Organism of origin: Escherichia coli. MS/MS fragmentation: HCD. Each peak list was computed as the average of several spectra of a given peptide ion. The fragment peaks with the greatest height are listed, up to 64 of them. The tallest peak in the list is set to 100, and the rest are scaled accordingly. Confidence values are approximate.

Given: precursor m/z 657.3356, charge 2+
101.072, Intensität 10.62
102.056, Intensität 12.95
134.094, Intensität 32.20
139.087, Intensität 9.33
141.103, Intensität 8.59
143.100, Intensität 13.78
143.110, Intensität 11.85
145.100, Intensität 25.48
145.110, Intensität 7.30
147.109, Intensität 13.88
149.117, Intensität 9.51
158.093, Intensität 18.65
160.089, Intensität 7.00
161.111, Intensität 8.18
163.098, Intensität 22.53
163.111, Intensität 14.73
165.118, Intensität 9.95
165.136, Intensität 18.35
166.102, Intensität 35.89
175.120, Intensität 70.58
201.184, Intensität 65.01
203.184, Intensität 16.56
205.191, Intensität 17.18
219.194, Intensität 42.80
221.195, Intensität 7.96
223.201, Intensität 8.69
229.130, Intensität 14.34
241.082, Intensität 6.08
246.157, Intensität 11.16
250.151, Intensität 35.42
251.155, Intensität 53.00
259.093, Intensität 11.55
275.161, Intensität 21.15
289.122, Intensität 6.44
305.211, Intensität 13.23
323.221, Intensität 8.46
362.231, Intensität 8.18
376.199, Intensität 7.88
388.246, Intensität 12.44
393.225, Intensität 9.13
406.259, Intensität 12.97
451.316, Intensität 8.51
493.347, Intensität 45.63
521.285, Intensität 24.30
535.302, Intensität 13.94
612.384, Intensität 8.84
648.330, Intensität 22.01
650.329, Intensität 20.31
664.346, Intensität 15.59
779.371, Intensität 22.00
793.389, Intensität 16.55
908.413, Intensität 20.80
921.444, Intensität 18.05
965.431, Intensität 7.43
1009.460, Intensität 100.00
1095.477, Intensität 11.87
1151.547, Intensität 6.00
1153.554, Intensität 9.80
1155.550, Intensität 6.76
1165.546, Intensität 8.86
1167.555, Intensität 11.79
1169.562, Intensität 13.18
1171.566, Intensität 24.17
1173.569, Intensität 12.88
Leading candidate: (itraq8)-TEEEQFAR
Assignment confidence: 99%
Modified residues: an iTRAQ 8-plex tag on the N-terminus | Molecular formula: C49[13C]7H88N15[15N]O20 | Calculated monoisotopic mass: 1312.6566 Da | Intensity explained: 30% | Bonds covered: 7 of 7 | Source protein: Alanine--tRNA ligase (alaS, P00957) | Location: 362-369 | Species: Escherichia coli | Residues the ladder does not order: none
Labelled peaks: y1 (175.120); y2 (246.157); y3 (393.225); y4 (521.285); y5 (650.329); y6 (779.371); y7 (908.413); b1 (406.259); b2 (535.302); b3 (664.346); b4 (793.389); b5 (921.444); y1-NH3 (158.093); y2-NH3 (229.130); y3-NH3 (376.199); precursor-H2O^2 (648.330); imm Q (101.072); imm E (102.056); cleaved tag (305.211)